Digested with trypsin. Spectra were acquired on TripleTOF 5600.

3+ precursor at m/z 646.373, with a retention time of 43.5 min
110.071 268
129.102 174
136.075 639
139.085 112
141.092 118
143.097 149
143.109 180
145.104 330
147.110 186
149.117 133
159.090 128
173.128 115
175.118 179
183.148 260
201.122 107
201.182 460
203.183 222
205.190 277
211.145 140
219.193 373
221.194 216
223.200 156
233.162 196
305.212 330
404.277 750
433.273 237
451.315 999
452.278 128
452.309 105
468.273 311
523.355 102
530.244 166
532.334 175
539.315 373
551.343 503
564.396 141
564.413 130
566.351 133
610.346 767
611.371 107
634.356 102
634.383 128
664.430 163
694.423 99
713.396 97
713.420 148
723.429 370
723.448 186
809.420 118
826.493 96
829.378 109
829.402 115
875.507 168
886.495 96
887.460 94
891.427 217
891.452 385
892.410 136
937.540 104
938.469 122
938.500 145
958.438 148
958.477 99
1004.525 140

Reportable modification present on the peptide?
Yes, record an iTRAQ 8-plex tag on the N-terminus and an iTRAQ 8-plex tag on K11.

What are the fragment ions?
{"Y immonium": 136.075, "intact tag": 305.212, "y1": 451.315, "b1": 468.273, "b2": 539.315, "b3": 610.346, "b4": 723.429, "y4": 826.493, "b5": 886.495}

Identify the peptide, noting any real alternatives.
(+304.21)-YAALYQPLFDK(+304.21)
Reliability: almost certain, 99%
Other possibilities: n/a